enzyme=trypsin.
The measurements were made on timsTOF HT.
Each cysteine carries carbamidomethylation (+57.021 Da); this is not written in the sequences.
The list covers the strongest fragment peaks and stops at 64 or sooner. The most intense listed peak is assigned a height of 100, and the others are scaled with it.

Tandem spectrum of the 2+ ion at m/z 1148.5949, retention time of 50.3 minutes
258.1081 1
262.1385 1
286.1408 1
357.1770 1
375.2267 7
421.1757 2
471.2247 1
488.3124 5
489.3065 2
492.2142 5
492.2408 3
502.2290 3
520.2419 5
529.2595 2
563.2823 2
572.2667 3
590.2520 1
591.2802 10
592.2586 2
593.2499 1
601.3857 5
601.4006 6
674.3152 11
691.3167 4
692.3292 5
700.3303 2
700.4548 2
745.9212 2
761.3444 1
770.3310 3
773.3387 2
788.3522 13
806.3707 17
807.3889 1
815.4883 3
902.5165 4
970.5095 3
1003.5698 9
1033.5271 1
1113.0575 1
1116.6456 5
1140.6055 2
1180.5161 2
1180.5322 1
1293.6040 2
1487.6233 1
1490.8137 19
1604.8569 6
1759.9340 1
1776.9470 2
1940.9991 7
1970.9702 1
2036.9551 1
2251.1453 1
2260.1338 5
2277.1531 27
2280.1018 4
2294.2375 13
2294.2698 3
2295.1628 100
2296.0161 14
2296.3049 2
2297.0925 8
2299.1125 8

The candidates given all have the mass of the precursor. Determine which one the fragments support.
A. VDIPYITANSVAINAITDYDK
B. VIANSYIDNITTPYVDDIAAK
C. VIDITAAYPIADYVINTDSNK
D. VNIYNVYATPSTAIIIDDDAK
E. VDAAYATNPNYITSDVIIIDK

Result: E, VDAAYATNPNYITSDVIIIDK. Matched b and y ions stand at 1 for A, 0 for B, 0 for C, 0 for D and 22 for E.

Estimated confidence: 99%
Fragment ions: int DAA (258.1081), y2 (262.1385), b3 (286.1408), b4 (357.1770), y3 (375.2267), int DAAY (421.1757), y4 (488.3124), b5-H2O (502.2290), b5 (520.2419), a6 (563.2823), b6 (591.2802), y5 (601.3857), b7-H2O (674.3152), b7 (692.3292), y6 (700.4548), y13^2 (745.9212), b8-H2O (788.3522), b8 (806.3707), y7 (815.4883), y8 (902.5165), y17^2 (970.5095), y9 (1003.5698), y10 (1116.6456), b11 (1180.5322), b12 (1293.6040), y13 (1490.8137), y14 (1604.8569), y16-NH3 (1759.9340), y16 (1776.9470)